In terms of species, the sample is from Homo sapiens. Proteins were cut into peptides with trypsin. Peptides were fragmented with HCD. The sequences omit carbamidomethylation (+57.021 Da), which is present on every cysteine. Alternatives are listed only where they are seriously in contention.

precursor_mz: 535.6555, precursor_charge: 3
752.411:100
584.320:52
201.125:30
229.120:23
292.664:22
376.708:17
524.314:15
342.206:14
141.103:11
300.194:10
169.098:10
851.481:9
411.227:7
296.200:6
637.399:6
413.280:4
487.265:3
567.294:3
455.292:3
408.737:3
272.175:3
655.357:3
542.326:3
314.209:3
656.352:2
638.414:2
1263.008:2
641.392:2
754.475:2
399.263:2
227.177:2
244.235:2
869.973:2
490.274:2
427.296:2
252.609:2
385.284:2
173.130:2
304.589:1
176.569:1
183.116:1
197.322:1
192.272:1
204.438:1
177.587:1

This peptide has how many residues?
15 residues long.

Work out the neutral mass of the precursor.
The value is 1603.945 Da, the product of (m/z − 1.00728) and 3.

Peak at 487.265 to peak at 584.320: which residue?
The spacing of 97.055 matches proline (P), whose residue mass is 97.053.

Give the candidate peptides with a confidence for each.
DLLLSLVVPAPSQPR [0.99]

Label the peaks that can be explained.
141.103 int PA-CO; 169.098 int PA; 201.125 a2; 227.177 int LL; 229.120 b2; 272.175 y2; 292.664 y5++; 296.200 int VVP; 300.194 int SLV; 314.209 a3; 342.206 b3; 376.708 y7++; 399.263 int SLVV; 413.280 int LSLV; 427.296 a4; 455.292 b4; 487.265 y4; 524.314 b5-H2O; 542.326 b5; 567.294 y5-NH3; 584.320 y5; 637.399 b6-H2O; 655.357 y6; 752.411 y7; 754.475 b7; 851.481 y8